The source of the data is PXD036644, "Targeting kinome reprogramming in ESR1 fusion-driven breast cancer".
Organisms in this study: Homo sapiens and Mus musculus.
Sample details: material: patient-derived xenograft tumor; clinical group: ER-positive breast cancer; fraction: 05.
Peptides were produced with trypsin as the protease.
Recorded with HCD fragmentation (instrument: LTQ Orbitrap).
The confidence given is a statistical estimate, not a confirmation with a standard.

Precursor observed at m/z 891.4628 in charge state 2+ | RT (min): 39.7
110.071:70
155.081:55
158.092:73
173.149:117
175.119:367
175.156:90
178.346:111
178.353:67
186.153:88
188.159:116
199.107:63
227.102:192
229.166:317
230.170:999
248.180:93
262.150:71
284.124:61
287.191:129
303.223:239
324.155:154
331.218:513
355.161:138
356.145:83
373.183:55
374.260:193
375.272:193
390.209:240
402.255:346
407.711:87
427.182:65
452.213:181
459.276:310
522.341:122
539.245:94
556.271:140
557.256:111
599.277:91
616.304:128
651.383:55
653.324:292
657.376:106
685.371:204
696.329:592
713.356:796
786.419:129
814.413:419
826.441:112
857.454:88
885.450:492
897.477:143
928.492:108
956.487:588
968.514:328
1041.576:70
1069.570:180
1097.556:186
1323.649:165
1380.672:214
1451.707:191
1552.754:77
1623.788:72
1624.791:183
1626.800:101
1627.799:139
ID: [+229.1629]-TAGPEEAALPPEQSR
Estimated confidence: 99%
Modified residues: a TMT 6/10/11-plex tag on the N-terminus | Elemental formula: C73[13C]4H125N20[15N]O27 | Calculated mass: 1780.9158 Da | Precursor error: -2.7 ppm | Share of listed intensity explained: 80% | Source protein: Thioredoxin-related transmembrane protein 4 (TMX4, Q9H1E5) | Species: Homo sapiens | Residues the ladder does not order: P4-E5, P11-E12
Labelled peaks: 230.170 -> intact tag; 713.356 -> y6; 696.329 -> y6-NH3; 956.487 -> b8; 331.218 -> b1; 885.450 -> b7; 814.413 -> b6; 175.119 -> y1; 402.255 -> b2; 968.514 -> y9; 459.276 -> b3; 653.324 -> y12-H2O^2; 390.209 -> y3; 303.223 -> a1; 1380.672 -> y13; 685.371 -> b5; 374.260 -> a2; 227.102 -> internal-PE; 1451.707 -> y14; 1097.556 -> y10; 452.213 -> internal-PPEQ; 1069.570 -> b9; 1323.649 -> y12; 324.155 -> internal-PPE; 897.477 -> y8; 355.161 -> internal-PEQ; 786.419 -> a6; 616.304 -> y5; 826.441 -> y7; 928.492 -> a8; 657.376 -> a5; 539.245 -> internal-PPEQS; 599.277 -> y5-NH3; 857.454 -> a7; 356.145 -> internal-PEE; 158.092 -> y1-NH3; 262.150 -> y2; 1041.576 -> a9; 427.182 -> internal-PEEA; 199.107 -> internal-PE-CO; 284.124 -> internal-GPE; 373.183 -> y3-NH3; 155.081 -> internal-GP